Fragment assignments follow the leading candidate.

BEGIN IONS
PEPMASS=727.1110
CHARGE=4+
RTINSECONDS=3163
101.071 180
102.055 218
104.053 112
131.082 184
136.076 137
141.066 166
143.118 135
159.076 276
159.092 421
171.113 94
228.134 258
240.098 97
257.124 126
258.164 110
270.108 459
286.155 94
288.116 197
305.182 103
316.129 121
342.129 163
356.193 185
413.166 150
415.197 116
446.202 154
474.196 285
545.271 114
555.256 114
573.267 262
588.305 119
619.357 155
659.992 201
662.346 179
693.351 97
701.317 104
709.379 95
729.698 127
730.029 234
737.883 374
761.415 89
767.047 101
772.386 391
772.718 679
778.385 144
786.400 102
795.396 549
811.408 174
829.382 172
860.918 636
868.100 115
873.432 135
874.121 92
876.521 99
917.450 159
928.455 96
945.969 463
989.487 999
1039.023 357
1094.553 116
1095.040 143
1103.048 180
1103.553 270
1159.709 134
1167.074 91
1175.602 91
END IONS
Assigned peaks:
* 989.487 = y21++
* 860.918 = y18++
* 795.396 = y17++
* 945.969 = y20++
* 270.108 = b3-H2O
* 159.092 = imm(W)
* 737.883 = y16++
* 1039.023 = y22++
* 474.196 = b4
* 159.076 = b2
* 1103.553 = y23++ isotope
* 573.267 = b5
* 228.134 = VQ internal
* 102.055 = imm(E)
* 659.992 = y21+++
* 288.116 = b3
* 356.193 = VQQ internal
* 131.082 = y2++
* 1103.048 = y23++
* 101.071 = imm(Q)
* 811.408 = y25+++
* 829.382 = b7
* 141.066 = b2-H2O
* 917.450 = y19++
* 446.202 = a4
* 778.385 = y24+++
* 873.432 = y26+++
* 143.118 = GL-CO internal
* 257.124 = QQ internal
* 316.129 = EW internal
* 588.305 = y12++
* 415.197 = EWV internal
* 545.271 = a5
* 555.256 = b5-H2O
* 104.053 = imm(M)
* 701.317 = b6
* 786.400 = y17-H2O++
* 928.455 = b8
* 709.379 = y15++
* 286.155 = WV internal
* 171.113 = GL internal
* 1175.602 = y12
* 1167.074 = y24++
Assignment: ASEWVQQVSGLMDGKGGGKDVSAQATGKN
Match confidence: 99%
PTMs: none; Monoisotopic mass: 2904.4036 Da; Precursor error: +3.9 ppm; Share of listed intensity explained: 74%; Bonds covered: 15 of 28; Protein's organism: Homo sapiens; Order not fixed by the main ion series: A1-S2, K15-G17, G18-G27, K28-N29

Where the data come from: The sample derives from Homo sapiens. Sample conditions: strain: Jurkat; extract: K-GG peptide immunoprecipitation; method: SILAC triple labelling (light/medium/heavy), basic reversed-phase fractionation; fraction: basic reversed-phase fraction 6. Fragmentation | HCD.